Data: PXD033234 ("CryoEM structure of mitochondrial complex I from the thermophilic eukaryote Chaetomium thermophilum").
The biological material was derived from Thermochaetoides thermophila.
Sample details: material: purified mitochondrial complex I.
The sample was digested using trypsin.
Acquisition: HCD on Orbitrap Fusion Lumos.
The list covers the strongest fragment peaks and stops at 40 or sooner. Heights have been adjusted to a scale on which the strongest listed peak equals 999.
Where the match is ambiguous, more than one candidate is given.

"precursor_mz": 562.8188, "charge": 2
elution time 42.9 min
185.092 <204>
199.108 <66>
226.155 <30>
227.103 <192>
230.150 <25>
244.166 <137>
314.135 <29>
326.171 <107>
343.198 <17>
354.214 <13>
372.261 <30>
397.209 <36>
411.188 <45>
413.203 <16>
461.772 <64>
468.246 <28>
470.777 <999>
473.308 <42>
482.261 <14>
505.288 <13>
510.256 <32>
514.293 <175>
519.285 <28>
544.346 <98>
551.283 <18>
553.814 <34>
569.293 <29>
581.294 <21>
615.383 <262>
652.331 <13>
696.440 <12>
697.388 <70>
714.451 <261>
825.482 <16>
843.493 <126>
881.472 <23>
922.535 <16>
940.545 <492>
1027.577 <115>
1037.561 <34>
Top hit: PSPEVAATKPK
Posterior probability: 0.99
Competing matches: none
Calculated mass: 1123.6237 Da | Precursor error: -0.6 ppm | Cleavages seen: 9 of 10 | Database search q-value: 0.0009 | Protein match: NADH-ubiquinone oxidoreductase 78 kDa subunit, mitochondrial (CTHT_0005960, G0RYA1) | Protein positions: 545-555 | Residues whose order the peaks leave open: P10-K11
Fragment matches:
m/z 470.78: y9++
m/z 940.55: y9
m/z 615.38: y6
m/z 714.45: y7
m/z 185.09: b2
m/z 227.10: int(PE)
m/z 514.29: y10++
m/z 244.17: y2
m/z 843.49: y8
m/z 1027.58: y10
m/z 326.17: int(PEV)
m/z 544.35: y5
m/z 199.11: int(PE-CO)
m/z 461.77: y9-H2O++
m/z 411.19: b4
m/z 473.31: y4
m/z 397.21: int(PEVA)
m/z 553.81: p-H2O++
m/z 510.26: b5
m/z 372.26: y3
m/z 226.16: y2-H2O
m/z 569.29: int(PEVAAT)
m/z 314.14: int(SPE)
m/z 468.25: int(PEVAA)
m/z 230.15: int(TK)
m/z 881.47: b9
m/z 581.29: b6
m/z 343.20: int(VAAT)
m/z 922.54: y9-H2O
m/z 825.48: y8-H2O
m/z 413.20: int(SPEV)
m/z 482.26: a5
m/z 652.33: b7
m/z 505.29: y10-H2O++
m/z 696.44: y7-H2O